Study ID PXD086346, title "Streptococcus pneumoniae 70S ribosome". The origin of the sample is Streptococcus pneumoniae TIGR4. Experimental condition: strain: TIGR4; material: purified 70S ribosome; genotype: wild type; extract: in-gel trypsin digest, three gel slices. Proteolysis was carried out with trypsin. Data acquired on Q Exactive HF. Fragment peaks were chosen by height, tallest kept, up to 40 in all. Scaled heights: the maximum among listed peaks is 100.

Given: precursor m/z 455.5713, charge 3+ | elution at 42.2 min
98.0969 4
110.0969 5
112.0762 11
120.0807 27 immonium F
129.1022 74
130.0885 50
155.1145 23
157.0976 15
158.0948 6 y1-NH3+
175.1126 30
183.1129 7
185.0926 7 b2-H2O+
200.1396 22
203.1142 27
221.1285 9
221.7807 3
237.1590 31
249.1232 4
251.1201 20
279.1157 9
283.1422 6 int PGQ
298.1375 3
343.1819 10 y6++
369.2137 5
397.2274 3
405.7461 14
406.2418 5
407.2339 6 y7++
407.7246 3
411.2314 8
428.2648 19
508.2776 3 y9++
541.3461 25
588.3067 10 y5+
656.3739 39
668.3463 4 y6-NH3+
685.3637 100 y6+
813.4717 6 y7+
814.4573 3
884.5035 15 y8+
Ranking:
1) TTFMAKPGQVER | fairly high
Modifications: none
Chemical formula: C59H97N17O18S
Error: +0.2 ppm
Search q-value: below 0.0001
Source protein: Large ribosomal subunit protein uL13 (rplM, A0A0H2UNF0)
Precursor neutral mass: 1363.692 Da